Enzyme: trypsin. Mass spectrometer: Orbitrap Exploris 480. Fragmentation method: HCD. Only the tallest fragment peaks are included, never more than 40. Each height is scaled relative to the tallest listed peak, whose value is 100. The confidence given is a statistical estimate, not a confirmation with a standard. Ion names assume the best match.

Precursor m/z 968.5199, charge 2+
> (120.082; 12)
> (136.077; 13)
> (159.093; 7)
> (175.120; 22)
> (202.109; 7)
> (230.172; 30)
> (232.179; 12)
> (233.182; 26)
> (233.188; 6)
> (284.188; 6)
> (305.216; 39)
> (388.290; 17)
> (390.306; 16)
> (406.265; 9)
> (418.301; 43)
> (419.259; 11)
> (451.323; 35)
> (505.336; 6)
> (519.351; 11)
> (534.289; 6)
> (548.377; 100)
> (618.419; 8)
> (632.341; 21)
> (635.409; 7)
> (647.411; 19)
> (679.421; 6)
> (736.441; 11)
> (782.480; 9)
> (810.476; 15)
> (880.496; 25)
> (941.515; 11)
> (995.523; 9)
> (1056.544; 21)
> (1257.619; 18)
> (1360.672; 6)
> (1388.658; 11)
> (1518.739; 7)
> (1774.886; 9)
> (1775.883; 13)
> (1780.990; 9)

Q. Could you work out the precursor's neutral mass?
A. 1935.025 Da, which is the difference m/z − 1.00728 multiplied by 2.

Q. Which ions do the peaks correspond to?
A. {"y1 +K(tmtpro)": 451.323, "y2 +P": 548.377, "y3 +M": 679.421, "y4 +G": 736.441, "y6 +GS": 880.496, "y7 +D": 995.523, "y11": 1518.739, "b1 +(tmtpro)-L": 418.301, "b2 +T": 519.351, "b3 +Q": 647.411, "b4 +Y": 810.476, "b5 +M": 941.515, "b6 +D": 1056.544, "b9 +GSG": 1257.619, "b10 +M": 1388.658, "a1": 390.306, "a4": 782.480, "a10": 1360.672, "immonium Y": 136.077, "intact tag": 305.216}

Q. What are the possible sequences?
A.
- (tmtpro)-LTQYMDGSGMPK(tmtpro) - high, 99%

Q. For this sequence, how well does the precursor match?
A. Against the calculated m/z of 968.5118, the error is +8.3 ppm.

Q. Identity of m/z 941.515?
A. The signal at m/z 941.515 corresponds to b5, namely the first 5 residues (LTQYM), charge 1+.

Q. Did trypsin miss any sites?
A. The peptide contains none.

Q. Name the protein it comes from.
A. Calcium/calmodulin-dependent protein kinase type II subunit delta (Camk2d, Q6PHZ2), residues 434 to 445.